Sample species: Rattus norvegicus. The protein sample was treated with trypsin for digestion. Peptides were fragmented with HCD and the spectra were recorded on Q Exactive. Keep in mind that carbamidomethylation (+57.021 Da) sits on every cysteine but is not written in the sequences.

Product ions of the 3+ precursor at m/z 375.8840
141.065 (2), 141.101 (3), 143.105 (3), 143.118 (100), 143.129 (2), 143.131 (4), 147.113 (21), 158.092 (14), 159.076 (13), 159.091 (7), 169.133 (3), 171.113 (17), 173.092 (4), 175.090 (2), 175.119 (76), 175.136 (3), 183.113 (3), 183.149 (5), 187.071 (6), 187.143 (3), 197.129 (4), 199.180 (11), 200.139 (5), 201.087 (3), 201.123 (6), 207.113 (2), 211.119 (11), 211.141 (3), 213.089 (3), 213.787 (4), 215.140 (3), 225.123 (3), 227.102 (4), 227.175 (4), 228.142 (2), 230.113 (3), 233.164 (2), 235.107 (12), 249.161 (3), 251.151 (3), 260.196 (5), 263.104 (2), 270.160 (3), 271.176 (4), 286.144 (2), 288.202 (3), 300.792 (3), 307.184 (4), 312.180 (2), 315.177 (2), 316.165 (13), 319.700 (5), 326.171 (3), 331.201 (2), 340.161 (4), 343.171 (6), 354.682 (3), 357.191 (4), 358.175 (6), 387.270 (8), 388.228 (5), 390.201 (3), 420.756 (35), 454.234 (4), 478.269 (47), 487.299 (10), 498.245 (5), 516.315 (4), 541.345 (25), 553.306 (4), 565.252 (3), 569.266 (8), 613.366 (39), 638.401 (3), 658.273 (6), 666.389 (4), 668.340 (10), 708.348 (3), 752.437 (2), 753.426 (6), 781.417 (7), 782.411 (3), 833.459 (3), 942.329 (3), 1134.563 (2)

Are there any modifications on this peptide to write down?
No modification to report.

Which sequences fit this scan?
GLDARPEVIR
P(correct): 0.99

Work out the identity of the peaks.
175.12 [y1], 288.20 [y2], 387.27 [y3], 516.32 [y4], 613.37 [y5], 307.18 [y5 2+], 420.76 [y7 2+], 478.27 [y8 2+], 171.11 [b2], 158.09 [y1-NH3], 271.18 [y2-NH3], 752.44 [y6-NH3], 143.12 [a2], 159.08 [DA-CO internal], 187.07 [DA internal], 227.10 [PE internal], 326.17 [PEV internal], 343.17 [DAR internal]

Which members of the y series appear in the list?
y1, y2, y3, y4, y5, y7 and y8.

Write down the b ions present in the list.
b2.

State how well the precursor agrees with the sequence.
The calculated m/z comes out at 375.8840, for an error of 0.0 ppm.

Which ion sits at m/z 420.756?
The peak at m/z 420.756 is y7 2+: the last 7 residues (ARPEVIR), charge 2+.